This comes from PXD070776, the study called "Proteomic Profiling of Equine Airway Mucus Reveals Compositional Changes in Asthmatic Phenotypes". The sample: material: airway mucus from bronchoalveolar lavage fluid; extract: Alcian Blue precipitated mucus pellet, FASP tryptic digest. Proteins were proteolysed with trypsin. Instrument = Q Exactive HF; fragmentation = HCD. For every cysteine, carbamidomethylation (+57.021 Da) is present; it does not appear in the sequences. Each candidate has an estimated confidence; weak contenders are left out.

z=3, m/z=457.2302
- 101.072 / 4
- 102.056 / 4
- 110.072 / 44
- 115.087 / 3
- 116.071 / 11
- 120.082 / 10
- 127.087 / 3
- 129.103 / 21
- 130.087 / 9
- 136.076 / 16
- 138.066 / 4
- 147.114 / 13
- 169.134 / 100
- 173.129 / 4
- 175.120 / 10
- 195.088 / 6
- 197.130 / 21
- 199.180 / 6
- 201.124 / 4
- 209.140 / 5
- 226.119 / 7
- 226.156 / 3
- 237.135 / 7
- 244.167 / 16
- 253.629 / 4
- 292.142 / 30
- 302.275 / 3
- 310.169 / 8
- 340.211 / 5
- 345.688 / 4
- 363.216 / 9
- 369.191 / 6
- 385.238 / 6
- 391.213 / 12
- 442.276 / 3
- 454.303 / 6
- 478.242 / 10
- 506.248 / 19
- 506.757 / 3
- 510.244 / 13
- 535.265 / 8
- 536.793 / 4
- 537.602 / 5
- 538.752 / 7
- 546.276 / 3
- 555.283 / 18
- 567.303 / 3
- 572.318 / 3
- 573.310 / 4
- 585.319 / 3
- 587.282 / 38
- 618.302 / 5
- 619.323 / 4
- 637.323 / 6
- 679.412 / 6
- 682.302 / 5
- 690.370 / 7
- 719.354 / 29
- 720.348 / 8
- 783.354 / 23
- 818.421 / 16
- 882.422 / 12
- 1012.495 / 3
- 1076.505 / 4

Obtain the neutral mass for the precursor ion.
(m/z − 1.00728) × 3 = 1368.669 Da.

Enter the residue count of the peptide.
Residue count: 12.

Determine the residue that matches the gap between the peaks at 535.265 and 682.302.
The spacing of 147.037 matches methionine (M) with oxidation, whose residue mass is 147.035.

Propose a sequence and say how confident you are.
PVPGHVTM(ox)SICR
Chance of being right: 0.99

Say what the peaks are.
y1 +R at 175.12; y4 +SIC at 535.27; y5 +M(ox) at 682.30; y6 +T at 783.35; y7 +V at 882.42; y8 2+ +H at 510.24; y9 +G at 1076.51; y9 2+ at 538.75; y10 2+ +P at 587.28; b2 +PV at 197.13; y5-CH4SO at 618.30; y6-CH4SO at 719.35; y7-CH4SO at 818.42; y8-CH4SO 2+ at 478.24; y9-CH4SO 2+ at 506.76; y10-CH4SO 2+ at 555.28; a2 at 169.13; int VT-CO at 173.13; int GH at 195.09; int VT at 201.12; int HV-CO at 209.14; int HV at 237.14; int PGH at 292.14; int VPGH at 391.21; imm H at 110.07

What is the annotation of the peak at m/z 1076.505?
m/z 1076.505 corresponds to y9, i.e. the last 9 residues (GHVTMSICR), charge 1+.

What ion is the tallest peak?
The peak at m/z 169.134 belongs to a2, i.e. the first 2 residues (PV), charge 1+, minus CO.